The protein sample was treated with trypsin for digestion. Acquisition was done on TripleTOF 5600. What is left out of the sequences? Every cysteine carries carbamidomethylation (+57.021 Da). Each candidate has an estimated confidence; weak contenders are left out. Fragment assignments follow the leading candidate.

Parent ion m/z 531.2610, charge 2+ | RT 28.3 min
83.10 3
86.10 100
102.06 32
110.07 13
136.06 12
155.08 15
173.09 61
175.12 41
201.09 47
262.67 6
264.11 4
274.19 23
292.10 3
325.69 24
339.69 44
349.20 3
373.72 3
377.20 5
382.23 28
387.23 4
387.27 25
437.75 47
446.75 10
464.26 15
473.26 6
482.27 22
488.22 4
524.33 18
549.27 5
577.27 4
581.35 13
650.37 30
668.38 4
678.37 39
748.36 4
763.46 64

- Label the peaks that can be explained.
  y1 at 175.12, y2 at 274.19, y3 at 387.27, y4 at 524.33, y4^2+ at 262.67, y5 at 581.35, y6 at 748.36, b2 at 201.09, y6-H3PO4 at 650.37, y6-H3PO4^2+ at 325.69, y7-H3PO4 at 763.46, y7-H3PO4^2+ at 382.23, y8-H3PO4^2+ at 446.75, b6-H3PO4 at 577.27, a2 at 173.09, p-H3PO4^2+ at 482.27, L/I immonium at 86.10, E immonium at 102.06, H immonium at 110.07

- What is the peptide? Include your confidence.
  AEIS(ph)GHIVR
Probability correct: 99%

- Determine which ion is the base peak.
  m/z 86.10 is labelled L/I immonium, which refers to the immonium ion of leucine or isoleucine.